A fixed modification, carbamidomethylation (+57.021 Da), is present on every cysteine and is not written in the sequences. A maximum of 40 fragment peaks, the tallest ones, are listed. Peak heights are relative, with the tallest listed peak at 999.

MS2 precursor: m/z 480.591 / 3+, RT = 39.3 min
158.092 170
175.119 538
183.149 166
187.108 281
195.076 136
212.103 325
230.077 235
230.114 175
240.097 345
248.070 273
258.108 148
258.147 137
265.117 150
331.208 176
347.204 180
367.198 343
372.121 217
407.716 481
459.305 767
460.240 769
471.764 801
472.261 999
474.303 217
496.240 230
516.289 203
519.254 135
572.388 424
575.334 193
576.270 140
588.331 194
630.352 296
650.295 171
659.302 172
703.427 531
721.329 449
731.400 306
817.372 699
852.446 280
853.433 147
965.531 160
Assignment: KVSCLTYKPSEK
Estimated confidence: probable
Other candidates: n/a
Share of listed intensity explained: 15%
Cleavages seen: 4 of 11
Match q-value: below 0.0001
Protein: Acetolactate synthase (ilvB, Q3V7J4)
Position in protein: 359-370
Species: Ruegeria pomeroyi
Peak labels: 258.147 y2-H2O; 367.198 y6-H2O++; 460.240 y4; 588.331 y5; 852.446 y7; 965.531 y8

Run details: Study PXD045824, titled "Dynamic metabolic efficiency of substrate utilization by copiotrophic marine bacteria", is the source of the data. The study's record names Alteromonas macleodii and Ruegeria pomeroyi DSS-3. Enzyme used for proteolysis: trypsin. The mass spectrometer was Orbitrap Fusion.